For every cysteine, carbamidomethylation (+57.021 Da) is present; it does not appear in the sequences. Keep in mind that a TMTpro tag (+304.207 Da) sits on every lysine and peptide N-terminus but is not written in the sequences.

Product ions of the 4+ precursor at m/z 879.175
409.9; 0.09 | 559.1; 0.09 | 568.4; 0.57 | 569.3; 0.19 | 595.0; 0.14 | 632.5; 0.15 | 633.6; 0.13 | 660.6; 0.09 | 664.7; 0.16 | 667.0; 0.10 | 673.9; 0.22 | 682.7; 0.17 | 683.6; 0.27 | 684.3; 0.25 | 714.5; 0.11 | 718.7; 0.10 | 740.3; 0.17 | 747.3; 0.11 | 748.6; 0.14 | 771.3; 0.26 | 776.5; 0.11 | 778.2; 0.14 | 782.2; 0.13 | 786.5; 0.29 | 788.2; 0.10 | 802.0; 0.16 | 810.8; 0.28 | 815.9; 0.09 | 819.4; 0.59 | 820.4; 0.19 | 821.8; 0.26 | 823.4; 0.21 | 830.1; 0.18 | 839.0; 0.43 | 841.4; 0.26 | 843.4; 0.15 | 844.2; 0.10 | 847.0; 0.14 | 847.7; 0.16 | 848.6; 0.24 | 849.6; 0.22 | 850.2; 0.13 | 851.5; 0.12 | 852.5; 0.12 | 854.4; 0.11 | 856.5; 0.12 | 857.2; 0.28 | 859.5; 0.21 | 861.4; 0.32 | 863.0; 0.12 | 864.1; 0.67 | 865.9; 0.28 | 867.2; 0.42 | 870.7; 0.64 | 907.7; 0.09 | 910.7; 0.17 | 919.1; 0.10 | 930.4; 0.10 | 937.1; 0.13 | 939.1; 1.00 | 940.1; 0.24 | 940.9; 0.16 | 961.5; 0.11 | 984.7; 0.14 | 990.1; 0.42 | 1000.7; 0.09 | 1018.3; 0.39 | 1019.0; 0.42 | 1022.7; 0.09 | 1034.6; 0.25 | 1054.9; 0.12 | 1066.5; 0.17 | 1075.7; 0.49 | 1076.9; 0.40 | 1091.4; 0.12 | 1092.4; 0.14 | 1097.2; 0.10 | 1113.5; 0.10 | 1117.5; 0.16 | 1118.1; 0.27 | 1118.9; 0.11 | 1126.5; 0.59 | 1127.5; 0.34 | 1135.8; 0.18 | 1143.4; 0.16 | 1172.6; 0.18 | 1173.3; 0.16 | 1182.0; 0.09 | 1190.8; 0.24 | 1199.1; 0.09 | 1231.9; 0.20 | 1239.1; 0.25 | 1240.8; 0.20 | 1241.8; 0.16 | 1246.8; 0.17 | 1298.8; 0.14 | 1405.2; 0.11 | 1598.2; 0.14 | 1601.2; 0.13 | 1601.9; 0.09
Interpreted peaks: {"786.5": "y7+", "1172.6": "y11+", "910.7": "y18++", "939.1": "y19++", "1018.3": "y21++", "1075.7": "y22++", "1126.5": "y23++", "1240.8": "y25++", "747.3": "b4+", "1034.6": "b7+", "568.4": "b8++", "819.4": "b13++", "1092.4": "b19++"}
Best candidate: ELAEATDTQTDGTGADTSDASSVSLDVRPGSR [90%]
Chemical formula: C135[13C]7H234N40[15N]2O61
Theoretical neutral mass: 3512.6675 Da
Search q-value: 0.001
Protein's organism: Mus musculus
Observed mass: 3512.671 Da
Residues whose order the peaks leave open: E1-E4, A5-D7, G12-T13, A15-D19, A20-S21, S22-L25, D26-R32

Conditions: Sample origin: Mus musculus. Experimental condition: material: liver; mixed channels: liver from 8 mouse strains (129S1/SvImJ, A/J, C57BL/6J, CAST/EiJ, NOD/ShiLtJ, NZO/HlLtJ, PWK/PhJ, WSB/EiJ). Proteolysis was carried out with trypsin. Which instrument and fragmentation? Orbitrap Eclipse and CID. Fragment masses are of low resolution, good to about 0.5 m/z.